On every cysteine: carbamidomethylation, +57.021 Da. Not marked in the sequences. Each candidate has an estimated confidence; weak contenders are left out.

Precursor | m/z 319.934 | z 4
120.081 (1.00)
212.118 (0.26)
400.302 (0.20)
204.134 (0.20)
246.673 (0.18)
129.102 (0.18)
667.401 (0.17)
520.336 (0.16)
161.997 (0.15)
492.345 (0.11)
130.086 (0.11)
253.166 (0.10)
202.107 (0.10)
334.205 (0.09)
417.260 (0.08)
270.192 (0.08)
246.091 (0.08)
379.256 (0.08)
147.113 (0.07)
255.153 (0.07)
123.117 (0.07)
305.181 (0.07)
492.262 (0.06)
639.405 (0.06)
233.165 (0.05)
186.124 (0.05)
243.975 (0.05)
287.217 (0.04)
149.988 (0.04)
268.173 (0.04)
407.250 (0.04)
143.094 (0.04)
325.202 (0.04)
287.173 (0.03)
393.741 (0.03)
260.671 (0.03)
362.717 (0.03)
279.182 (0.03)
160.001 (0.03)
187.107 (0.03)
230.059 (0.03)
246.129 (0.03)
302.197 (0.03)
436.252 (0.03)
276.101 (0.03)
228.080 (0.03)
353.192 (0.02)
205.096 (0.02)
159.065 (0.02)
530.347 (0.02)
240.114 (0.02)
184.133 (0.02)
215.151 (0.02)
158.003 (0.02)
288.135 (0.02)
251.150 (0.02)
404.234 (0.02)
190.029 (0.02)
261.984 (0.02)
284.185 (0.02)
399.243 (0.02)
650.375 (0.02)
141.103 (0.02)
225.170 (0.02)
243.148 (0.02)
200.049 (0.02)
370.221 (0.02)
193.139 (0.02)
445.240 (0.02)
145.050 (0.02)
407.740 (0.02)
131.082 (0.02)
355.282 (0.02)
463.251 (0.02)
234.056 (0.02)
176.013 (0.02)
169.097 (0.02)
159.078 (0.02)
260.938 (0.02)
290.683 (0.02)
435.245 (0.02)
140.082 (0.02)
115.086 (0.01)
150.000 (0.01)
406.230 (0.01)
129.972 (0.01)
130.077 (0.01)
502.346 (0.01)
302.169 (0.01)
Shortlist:
1) FIRIHFGTTGK: 99%
Mods: none
Formula: C60H93N17O14
Monoisotopic mass: 1275.7088 Da
Matched intensity: 49%
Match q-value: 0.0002
Precursor neutral mass: 1275.707 Da
Interpreted peaks: 120.081 = immonium F; 204.134 = y(2); 129.102 = y(1)-H2O; 667.401 = b(5); 520.336 = IRIH internal; 130.086 = y(1)-NH3; 334.205 = b(5)^2; 417.260 = b(3); 147.113 = y(1); 305.181 = y(3); 639.405 = a(5); 233.165 = a(2); 186.124 = y(2)-H2O; 407.250 = RIH internal; 325.202 = b(5)-H2O^2; 287.173 = y(3)-H2O; 187.107 = y(2)-NH3; 436.252 = b(7)^2; 530.347 = b(4); 650.375 = b(5)-NH3; 243.148 = b(2)-H2O; 445.240 = y(5)-H2O; 407.740 = b(6)^2; 463.251 = y(5); 406.230 = y(4); 502.346 = a(4)

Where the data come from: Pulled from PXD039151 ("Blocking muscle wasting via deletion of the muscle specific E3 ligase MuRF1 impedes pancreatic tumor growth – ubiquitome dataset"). Sample species: Mus musculus. Sample details: material: tibialis anterior muscle (pooled); extract: diGly (K-ε-GG) ubiquitin remnant peptide enrichment. Proteolysis was carried out with trypsin. Fragmentation by HCD; spectra measured on Orbitrap Fusion Lumos.